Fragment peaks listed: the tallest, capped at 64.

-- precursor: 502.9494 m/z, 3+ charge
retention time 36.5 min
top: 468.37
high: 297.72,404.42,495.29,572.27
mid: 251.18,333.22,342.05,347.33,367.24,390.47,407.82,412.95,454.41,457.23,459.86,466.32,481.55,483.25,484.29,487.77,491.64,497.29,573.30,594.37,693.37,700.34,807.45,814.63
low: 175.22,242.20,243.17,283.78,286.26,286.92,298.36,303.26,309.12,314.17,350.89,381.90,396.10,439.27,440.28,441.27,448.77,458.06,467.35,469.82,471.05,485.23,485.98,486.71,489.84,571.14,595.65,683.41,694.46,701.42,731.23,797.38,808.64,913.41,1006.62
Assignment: [+229.1629]-HVQVNQAPTQR
ID confidence: very strong
Lower-ranked matches: none
Molecular formula: C61[13C]4H108N21[15N]O19 | Source protein: 60S ribosomal protein L17 (PAPYR_9560, A0ABQ8UDM6) | Protein's organism: Paratrimastix pyriformis | Residues the ladder does not order: P8-T9
Assigned peaks: 468.37 b6(2+), 404.42 b5(2+) or y3, 572.27 y5, 297.72 b3(2+), 347.33 b4(2+), 483.25 y4-H2O, 497.29 p-H2O(3+), 594.37 b3, 814.63 y7, 700.34 y6, 693.37 b4, 466.32 b2, 457.23 y8(2+), 251.18 y4(2+), 573.30 y5 iso1, 407.82 y7(2+), 367.24 b1, 807.45 b5, 467.35 b2 iso1, 175.22 y1, 701.42 y6 iso1, 694.46 b4 iso1, 913.41 y8, 350.89 y6(2+), 808.64 b5 iso1, 1006.62 b7, 303.26 y2

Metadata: Biological source: Paratrimastix pyriformis. The sample: material: cells; tmt channels: differential centrifugation subcellular fractions (LOPIT). Proteins were subjected to digestion with trypsin. Peptides were fragmented with CID and the spectra were recorded on Orbitrap Fusion. MS2 resolution: low (0.5 m/z tolerance).